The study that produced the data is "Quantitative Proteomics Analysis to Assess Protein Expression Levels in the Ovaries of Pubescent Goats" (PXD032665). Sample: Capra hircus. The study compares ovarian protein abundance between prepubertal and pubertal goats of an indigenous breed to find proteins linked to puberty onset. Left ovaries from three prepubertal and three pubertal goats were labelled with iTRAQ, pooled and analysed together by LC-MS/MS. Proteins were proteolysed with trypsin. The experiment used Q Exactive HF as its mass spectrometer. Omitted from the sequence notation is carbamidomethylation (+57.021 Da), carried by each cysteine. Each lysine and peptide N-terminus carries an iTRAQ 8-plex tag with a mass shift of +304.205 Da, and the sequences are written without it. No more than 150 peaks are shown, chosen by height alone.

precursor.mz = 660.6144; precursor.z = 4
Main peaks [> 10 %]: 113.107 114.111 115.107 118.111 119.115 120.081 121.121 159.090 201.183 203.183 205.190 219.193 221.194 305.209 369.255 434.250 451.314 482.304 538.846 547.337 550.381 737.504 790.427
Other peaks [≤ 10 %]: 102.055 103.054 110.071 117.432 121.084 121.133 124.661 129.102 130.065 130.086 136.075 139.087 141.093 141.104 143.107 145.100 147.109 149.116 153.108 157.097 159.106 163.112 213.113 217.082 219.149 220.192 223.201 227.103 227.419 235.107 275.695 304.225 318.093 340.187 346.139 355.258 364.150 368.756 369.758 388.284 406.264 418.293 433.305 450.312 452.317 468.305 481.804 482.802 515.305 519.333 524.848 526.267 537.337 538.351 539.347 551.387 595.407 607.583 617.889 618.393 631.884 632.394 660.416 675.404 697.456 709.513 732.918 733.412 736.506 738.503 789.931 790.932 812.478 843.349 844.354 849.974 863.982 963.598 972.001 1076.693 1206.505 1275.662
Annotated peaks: y1 (451.31), y2 (550.38), y2 2+ (275.70), y3 (697.46), y4 (812.48), b1 (737.50), b1 2+ (369.26), b3 (963.60), b3 2+ (482.30), b4 (1076.69), b4 2+ (538.85), b5 2+ (631.88), b6 2+ (675.40), b7 2+ (732.92), b8 2+ (790.43), b11 2+ (972.00), y1-H2O (433.31), a1 (709.51), int(TD) (217.08), int(PE) (227.10), int(SDD) (318.09), int(PEL) (340.19), int(DFT-H2O) (346.14), int(DFT) (364.15), immonium E (102.06), immonium W (159.09), tag ion (305.21), reporter ion (113.11), reporter ion (114.11), reporter ion (115.11), reporter ion (118.11), reporter ion (119.12), reporter ion (121.12), b1 2+ M+1 (369.76), y1 M+1 (452.32), b3 2+ M+1 (482.80), b4 2+ M+1 (539.35), y2 M+1 (551.39), b1 M+1 (738.50), b8 2+ M+1 (790.93)
Assignment: KPELWSDDFTDFVK, 99%
Modified residues: only the fixed ones | Intensity explained: 55% | Cleavages seen: 11 of 13 | Precursor neutral mass: 2638.428 Da